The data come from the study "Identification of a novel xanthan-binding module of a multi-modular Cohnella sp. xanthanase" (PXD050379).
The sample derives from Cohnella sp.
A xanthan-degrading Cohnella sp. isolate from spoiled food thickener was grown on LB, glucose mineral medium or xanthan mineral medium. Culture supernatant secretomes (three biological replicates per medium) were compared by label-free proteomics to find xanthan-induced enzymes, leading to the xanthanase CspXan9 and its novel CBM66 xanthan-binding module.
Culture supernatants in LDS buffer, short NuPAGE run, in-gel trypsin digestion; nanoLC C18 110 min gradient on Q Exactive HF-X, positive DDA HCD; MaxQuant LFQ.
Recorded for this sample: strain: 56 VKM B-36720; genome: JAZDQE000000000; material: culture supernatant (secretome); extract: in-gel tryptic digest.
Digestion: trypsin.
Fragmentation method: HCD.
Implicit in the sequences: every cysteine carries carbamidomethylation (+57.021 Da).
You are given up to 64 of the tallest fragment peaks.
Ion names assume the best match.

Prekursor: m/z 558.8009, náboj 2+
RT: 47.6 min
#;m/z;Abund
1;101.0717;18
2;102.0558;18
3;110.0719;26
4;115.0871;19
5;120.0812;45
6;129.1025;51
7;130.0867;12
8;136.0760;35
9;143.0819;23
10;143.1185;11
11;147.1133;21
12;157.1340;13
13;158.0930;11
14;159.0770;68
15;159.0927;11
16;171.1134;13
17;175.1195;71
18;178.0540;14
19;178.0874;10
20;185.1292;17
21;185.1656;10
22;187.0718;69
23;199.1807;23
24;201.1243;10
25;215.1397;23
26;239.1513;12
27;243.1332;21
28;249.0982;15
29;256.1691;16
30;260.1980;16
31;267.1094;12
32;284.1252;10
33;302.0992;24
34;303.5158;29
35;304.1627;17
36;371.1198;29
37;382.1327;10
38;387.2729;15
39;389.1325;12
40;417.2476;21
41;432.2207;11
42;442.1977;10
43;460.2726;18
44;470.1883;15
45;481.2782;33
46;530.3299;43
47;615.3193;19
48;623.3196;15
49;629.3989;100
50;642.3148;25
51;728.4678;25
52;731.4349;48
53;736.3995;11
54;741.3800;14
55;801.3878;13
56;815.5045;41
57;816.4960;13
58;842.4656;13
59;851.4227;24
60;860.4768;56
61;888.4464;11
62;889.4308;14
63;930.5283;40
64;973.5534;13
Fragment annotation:
175.1195 → y1
304.1627 → y2
417.2476 → y3
530.3299 → y4
629.3989 → y5
728.4678 → y6
815.5045 → y7
930.5283 → y8
187.0718 → b2
302.0992 → b3
389.1325 → b4
158.0930 → y1-NH3
371.1198 → b4-H2O
470.1883 → b5-H2O
159.0770 → a2
102.0558 → imm. E
What it could be: {"DADSVVLLER": 0.99}
Mods: none; Calculated mass: 1115.5823 Da; Cleavages seen: 8 of 9; Protein: 2-C-methyl-D-erythritol 2,4-cyclodiphosphate synthase (ispF, A0ABT6T9V0); Protein positions: 71-80